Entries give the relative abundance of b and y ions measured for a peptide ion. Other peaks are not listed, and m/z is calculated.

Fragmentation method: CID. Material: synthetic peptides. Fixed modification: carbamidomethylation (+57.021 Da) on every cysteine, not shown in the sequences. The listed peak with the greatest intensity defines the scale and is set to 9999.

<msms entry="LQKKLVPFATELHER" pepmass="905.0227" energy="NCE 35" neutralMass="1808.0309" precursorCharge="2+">
<masses>304.162 370.245 441.220 498.340 501.754 513.329 550.280 554.305 599.814 611.424 628.374 656.356 683.347 710.492 720.404 784.395 784.451 807.545 817.967 848.481 855.432 954.614 1002.500 1025.651 1099.553 1126.698 1198.621 1255.741 1311.706 1368.825 1439.801 1505.884 1567.896 1634.927</masses>
<heights>32 218 103 271 24 1 23 297 43 683 3 27 117 3598 404 1985 1985 70 35 114 231 72 145 181 9999 70 2490 174 1982 99 923 54 155 198</heights>
<ion>"y2+" "b3+" "y3+" "b4+" "y8++" "b9++" "y9++" "y4+" "y10++" "b5+" "b11++" "y11++" "y5+" "b6+" "y12++" "y6+" "y13++" "b7+" "b14++" "y14++" "y7+" "b8+" "y8+" "b9+" "y9+" "b10+" "y10+" "b11+" "y11+" "b12+" "y12+" "b13+" "y13+" "b14+"</ion>
</msms>

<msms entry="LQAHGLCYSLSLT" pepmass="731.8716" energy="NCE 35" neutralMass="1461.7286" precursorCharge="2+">
<masses>233.150 242.150 313.187 320.182 433.266 450.246 472.226 507.267 515.742 520.298 572.284 611.300 615.800 620.352 672.342 683.361 780.382 843.392 943.445 956.476 1013.497 1030.477 1143.562 1150.556 1221.593 1230.594 1343.678 1349.652</masses>
<heights>490 92 177 647 688 586 245 264 628 897 1701 225 7011 1683 9999 1006 1463 882 2455 31 547 1944 6850 87 305 3220 88 74</heights>
<ion>"y2+" "b2+" "b3+" "y3+" "y4+" "b4+" "b8++" "b5+" "b9++" "y5+" "b10++" "y11++" "b11++" "b6+" "b12++" "y6+" "b7+" "y7+" "b8+" "y8+" "y9+" "b9+" "b10+" "y10+" "y11+" "b11+" "b12+" "y12+"</ion>
</msms>

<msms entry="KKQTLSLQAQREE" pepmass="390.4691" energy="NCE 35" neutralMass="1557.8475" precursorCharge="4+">
<masses>129.090 129.102 148.060 193.132 200.467 217.106 229.478 257.197 267.173 277.103 281.135 309.859 316.654 333.538 343.713 376.224 385.256 400.255 428.258 433.204 437.225 464.285 471.272 480.741 486.303 499.803 537.283 561.263 599.388 632.300 641.883 686.420 706.404 715.884 760.358 799.504 927.562</masses>
<heights>1066 1066 1224 362 406 153 381 81 65 453 1304 9052 3327 2839 947 3047 48 4995 4314 4990 230 9999 3271 432 315 4423 199 5283 209 5624 303 97 3 11 5 28 4</heights>
<ion>"b3+++" "b2++" "y1+" "b3++" "b5+++" "y3++" "b6+++" "b2+" "b7+++" "y2+" "y4++" "b8+++" "y5++" "b9+++" "b6++" "b10+++" "b3+" "b7++" "b11+++" "y3+" "y7++" "b8++" "b12+++" "y8++" "b4+" "b9++" "y9++" "y4+" "b5+" "y5+" "b11++" "b6+" "b12++" "y12++" "y6+" "b7+" "b8+"</ion>
</msms>

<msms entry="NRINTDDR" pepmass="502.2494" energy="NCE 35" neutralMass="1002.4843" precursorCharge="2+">
<masses>175.119 271.151 290.146 300.167 310.635 367.177 384.235 405.173 415.194 445.228 498.278 506.221 599.326 620.263 714.353 733.348 829.380</masses>
<heights>1780 193 7353 22 37 529 116 58 50 135 29 9 74 266 9999 557 1564</heights>
<ion>"y1+" "b2+" "y2+" "b5++" "y5++" "y6++" "b3+" "y3+" "b7++" "y7++" "b4+" "y4+" "b5+" "y5+" "b6+" "y6+" "b7+"</ion>
</msms>

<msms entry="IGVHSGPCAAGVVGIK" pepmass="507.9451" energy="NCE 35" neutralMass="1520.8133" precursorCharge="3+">
<masses>147.113 159.113 171.113 204.124 208.647 247.640 258.181 260.197 270.181 276.150 286.692 317.218 322.211 324.677 357.729 407.240 416.287 440.211 475.729 486.271 494.272 514.781 515.355 551.294 553.774 558.298 572.377 603.308 626.827 631.819 643.414 648.346 676.361 688.361 704.872 714.451 808.377 874.482 879.414 950.451 971.534 1007.473 1028.556 1106.541 1115.588 1205.609 1262.631</masses>
<heights>55 14 120 8 13 14 116 97 61 122 62 802 1223 134 525 573 1361 5517 5805 1020 233 142 993 356 706 881 9999 589 249 560 6635 212 1377 778 7172 4289 640 260 933 94 14 146 15 48 34 2 18</heights>
<ion>"y1+" "y3++" "b2+" "b4++" "y4++" "b5++" "y5++" "y2+" "b3+" "b6++" "y6++" "y3+" "y7++" "b7++" "y8++" "b4+" "y4+" "b9++" "b10++" "y10++" "b5+" "y11++" "y5+" "b6+" "b12++" "y12++" "y6+" "b13++" "y13++" "b14++" "y7+" "b7+" "y14++" "b15++" "y15++" "y8+" "b8+" "y9+" "b9+" "b10+" "y10+" "b11+" "y11+" "b12+" "y12+" "b13+" "b14+"</ion>
</msms>

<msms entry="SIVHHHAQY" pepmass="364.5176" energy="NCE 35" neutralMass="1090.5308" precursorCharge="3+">
<masses>182.081 201.123 219.129 300.192 310.140 328.151 356.188 381.177 391.706 396.680 446.215 455.736 502.757 574.310 655.295 711.369 782.406</masses>
<heights>2043 1546 172 161 553 327 759 218 495 183 9999 7690 2693 65 95 16 82</heights>
<ion>"y1+" "b2+" "b4++" "b3+" "y2+" "y5++" "b6++" "y3+" "b7++" "y6++" "y7++" "b8++" "y8++" "b5+" "y5+" "b6+" "b7+"</ion>
</msms>

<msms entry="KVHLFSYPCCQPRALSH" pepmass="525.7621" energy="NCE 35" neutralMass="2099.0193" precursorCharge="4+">
<masses>156.077 160.109 183.118 195.115 209.132 214.119 227.466 228.171 238.143 243.109 270.152 292.169 313.195 323.496 340.696 356.193 356.711 365.230 378.192 404.725 427.230 438.242 474.222 478.314 484.740 486.769 492.555 506.572 541.578 564.755 566.784 579.273 582.285 583.331 613.282 625.382 648.991 657.982 680.384 694.814 710.829 712.414 738.330 759.355 808.442 811.864 837.406 868.406 872.924 875.477 929.466 968.473 972.530 986.469 1128.504 1132.561 1225.557 1292.591</masses>
<heights>171 6 19 11 15 7 20 34 8 110 16 14 439 18 74 31 291 279 100 63 63 4367 50 442 645 247 200 50 382 1219 206 226 61 54 9999 592 347 240 205 567 226 456 1820 16 69 180 12 33 29 1339 35 94 1 10 5 4 6 2</heights>
<ion>"y1+" "b4+++" "b3++" "y5+++" "b5+++" "y4++" "y6+++" "b2+" "b6+++" "y2+" "y7+++" "y5++" "b5++" "y8+++" "y6++" "y3+" "b6++" "b3+" "b9+++" "y7++" "y4+" "b7++" "b11+++" "b4+" "y8++" "b8++" "y12+++" "b12+++" "y13+++" "y9++" "b9++" "y14+++" "b14+++" "y5+" "y10++" "b5+" "b16+++" "y16+++" "y6+" "y11++" "b11++" "b6+" "y12++" "b12++" "y7+" "y13++" "b13++" "y14++" "b14++" "b7+" "b15++" "y8+" "b8+" "y16++" "y9+" "b9+" "y10+" "b10+"</ion>
</msms>

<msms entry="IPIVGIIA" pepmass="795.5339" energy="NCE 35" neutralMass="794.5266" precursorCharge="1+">
<masses>316.223 324.228 373.245 423.297 472.313 480.318 585.397 593.402 682.450 706.486</masses>
<heights>8 165 12 669 645 4162 47 9999 423 6113</heights>
<ion>"y3+" "b3+" "y4+" "b4+" "y5+" "b5+" "y6+" "b6+" "y7+" "b7+"</ion>
</msms>

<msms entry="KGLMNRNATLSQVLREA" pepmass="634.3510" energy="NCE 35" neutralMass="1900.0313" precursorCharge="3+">
<masses>186.124 188.103 219.098 294.179 299.208 350.700 358.208 375.199 401.725 407.721 430.248 443.240 458.267 488.283 493.764 544.291 544.309 550.306 587.351 593.822 601.330 657.851 679.381 700.392 707.385 715.410 736.402 763.927 801.923 802.442 814.435 841.978 858.465 885.472 886.975 906.499 915.526 986.520 1016.573 1087.611 1099.604 1186.636 1201.654 1314.695 1357.755 1413.763 1471.798</masses>
<heights>11 9 32 20 60 58 108 271 66 74 112 282 71 1003 514 435 435 937 1321 558 350 861 175 172 715 988 611 443 648 2453 168 494 1263 326 9999 452 783 70 280 85 99 44 58 7 1 6 4</heights>
<ion>"b2+" "y3++" "y2+" "y5++" "b3+" "b6++" "y6++" "y3+" "y7++" "b7++" "b4+" "b8++" "y8++" "y4+" "b9++" "b5+" "y10++" "b10++" "y5+" "b11++" "y11++" "b12++" "y12++" "b6+" "b13++" "y6+" "y13++" "b14++" "y14++" "y7+" "b7+" "b15++" "y15++" "b8+" "y16++" "b16++" "y8+" "b9+" "y9+" "y10+" "b10+" "b11+" "y11+" "b12+" "y12+" "b13+" "y13+"</ion>
</msms>

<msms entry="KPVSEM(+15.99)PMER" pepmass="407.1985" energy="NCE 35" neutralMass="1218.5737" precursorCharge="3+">
<masses>163.115 175.119 226.155 266.631 271.153 304.162 325.223 340.149 344.670 393.197 412.255 435.202 448.186 458.717 497.720 523.238 532.255 541.298 546.247 679.290 688.333 895.365</masses>
<heights>6 363 682 4873 90 1119 2314 1184 8564 287 198 480 519 781 256 315 9999 1557 735 91 2002 4</heights>
<ion>"b3++" "y1+" "b2+" "y4++" "b5++" "y2+" "b3+" "y5++" "b6++" "b7++" "b4+" "y3+" "y7++" "b8++" "y8++" "b9++" "y4+" "b5+" "y9++" "y5+" "b6+" "y7+"</ion>
</msms>